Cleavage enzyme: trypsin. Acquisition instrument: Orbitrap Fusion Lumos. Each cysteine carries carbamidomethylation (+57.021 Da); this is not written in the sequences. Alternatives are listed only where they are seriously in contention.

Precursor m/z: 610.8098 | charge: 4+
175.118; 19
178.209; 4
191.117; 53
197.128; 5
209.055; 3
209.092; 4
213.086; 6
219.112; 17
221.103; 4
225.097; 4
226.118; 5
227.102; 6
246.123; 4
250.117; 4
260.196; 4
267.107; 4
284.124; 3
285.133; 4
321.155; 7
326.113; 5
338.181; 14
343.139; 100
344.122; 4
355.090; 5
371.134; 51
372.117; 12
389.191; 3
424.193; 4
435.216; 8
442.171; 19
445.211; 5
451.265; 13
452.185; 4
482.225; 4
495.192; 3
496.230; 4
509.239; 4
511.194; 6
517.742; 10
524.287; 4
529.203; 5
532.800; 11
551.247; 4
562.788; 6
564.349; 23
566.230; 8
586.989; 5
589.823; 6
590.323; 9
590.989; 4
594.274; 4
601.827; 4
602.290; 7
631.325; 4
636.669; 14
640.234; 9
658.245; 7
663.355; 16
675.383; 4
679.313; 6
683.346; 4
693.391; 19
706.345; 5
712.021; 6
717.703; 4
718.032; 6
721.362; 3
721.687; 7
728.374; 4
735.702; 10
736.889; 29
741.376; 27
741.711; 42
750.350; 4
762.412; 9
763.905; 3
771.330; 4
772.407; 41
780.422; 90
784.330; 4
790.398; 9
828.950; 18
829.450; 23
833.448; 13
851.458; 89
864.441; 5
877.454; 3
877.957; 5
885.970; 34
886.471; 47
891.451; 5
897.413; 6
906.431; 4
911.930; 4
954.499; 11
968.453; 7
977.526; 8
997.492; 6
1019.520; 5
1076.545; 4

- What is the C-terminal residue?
  Arginine (R).

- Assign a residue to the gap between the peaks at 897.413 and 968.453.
  The residue mass of alanine (A) is 71.037, which matches the gap of 71.040.

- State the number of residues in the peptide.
  Its length is 21 residues.

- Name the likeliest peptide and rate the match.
  1. AFANEHNLAFFNPREHSGLLR (99%)

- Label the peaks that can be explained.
  m/z 191.117: a2
m/z 886.471: y15^2 isotope
m/z 741.711: y19^3 isotope
m/z 772.407: y13^2
m/z 885.970: y15^2
m/z 736.889: y12^2
m/z 741.376: y19^3
m/z 829.450: y14^2 isotope
m/z 175.118: y1
m/z 828.950: y14^2
m/z 219.112: b2
m/z 663.355: y11^2
m/z 636.669: y16^3
m/z 954.499: y16^2
m/z 532.800: y9^2
m/z 790.398: y20^3
m/z 590.323: y10^2 isotope
m/z 968.453: b9
m/z 589.823: y10^2
m/z 897.413: b8
m/z 718.032: y18^3 isotope
m/z 877.957: y15-17^2 isotope
m/z 728.374: y12-17^2
m/z 590.989: y15^3
m/z 784.330: b7
m/z 524.287: y9-17^2
m/z 717.703: y18^3
m/z 452.185: internal ANEH
m/z 877.454: y15-17^2
m/z 495.192: internal NEHN

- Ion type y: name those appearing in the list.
  y1, y9, y10, y11, y12, y13, y14, y15, y16, y18, y19 and y20.